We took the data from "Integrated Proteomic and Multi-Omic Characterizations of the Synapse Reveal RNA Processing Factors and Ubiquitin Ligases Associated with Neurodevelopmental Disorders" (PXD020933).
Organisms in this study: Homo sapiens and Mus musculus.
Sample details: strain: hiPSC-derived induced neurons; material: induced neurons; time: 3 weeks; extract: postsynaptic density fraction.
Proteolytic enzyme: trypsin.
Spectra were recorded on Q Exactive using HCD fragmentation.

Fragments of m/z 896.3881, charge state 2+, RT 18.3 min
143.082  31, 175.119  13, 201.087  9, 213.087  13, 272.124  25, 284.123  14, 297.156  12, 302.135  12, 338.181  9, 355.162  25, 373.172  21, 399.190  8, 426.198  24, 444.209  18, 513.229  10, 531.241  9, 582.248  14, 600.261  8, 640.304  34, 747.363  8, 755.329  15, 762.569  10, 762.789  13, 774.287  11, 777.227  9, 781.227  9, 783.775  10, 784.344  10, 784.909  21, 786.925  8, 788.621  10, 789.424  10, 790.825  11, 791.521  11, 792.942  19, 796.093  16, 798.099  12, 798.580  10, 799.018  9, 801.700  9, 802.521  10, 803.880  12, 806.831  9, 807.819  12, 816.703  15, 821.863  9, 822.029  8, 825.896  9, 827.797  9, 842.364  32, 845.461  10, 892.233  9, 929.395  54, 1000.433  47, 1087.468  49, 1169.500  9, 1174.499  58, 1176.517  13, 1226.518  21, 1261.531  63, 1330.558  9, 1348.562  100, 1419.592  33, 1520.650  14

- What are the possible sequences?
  {"AAETASSSSASSDSSQYR": "99%"}

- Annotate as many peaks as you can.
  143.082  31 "b2", 175.119  13 "y1", 201.087  9 "int. AE", 213.087  13 "n/a", 272.124  25 "b3", 284.123  14 "int. AET-H2O", 297.156  12 "n/a", 302.135  12 "int. AET", 338.181  9 "y2", 355.162  25 "b4-H2O", 373.172  21 "b4", 399.190  8 "n/a", 426.198  24 "b5-H2O", 444.209  18 "b5", 513.229  10 "b6-H2O", 531.241  9 "b6", 582.248  14 "n/a", 600.261  8 "b7-H2O", 640.304  34 "y5", 747.363  8 "n/a", 755.329  15 "y6", 762.569  10 "n/a", 762.789  13 "n/a", 774.287  11 "n/a", 777.227  9 "n/a", 781.227  9 "n/a", 783.775  10 "n/a", 784.344  10 "n/a", 784.909  21 "n/a", 786.925  8 "n/a", 788.621  10 "n/a", 789.424  10 "n/a", 790.825  11 "n/a", 791.521  11 "n/a", 792.942  19 "n/a", 796.093  16 "n/a", 798.099  12 "n/a", 798.580  10 "n/a", 799.018  9 "n/a", 801.700  9 "n/a", 802.521  10 "n/a", 803.880  12 "n/a", 806.831  9 "n/a", 807.819  12 "n/a", 816.703  15 "n/a", 821.863  9 "n/a", 822.029  8 "n/a", 825.896  9 "n/a", 827.797  9 "n/a", 842.364  32 "y7", 845.461  10 "n/a", 892.233  9 "n/a", 929.395  54 "y8", 1000.433  47 "y9", 1087.468  49 "y10", 1169.500  9 "n/a", 1174.499  58 "y11", 1176.517  13 "n/a", 1226.518  21 "n/a", 1261.531  63 "y12", 1330.558  9 "y13-H2O", 1348.562  100 "y13", 1419.592  33 "y14", 1520.650  14 "y15"

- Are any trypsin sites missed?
  No.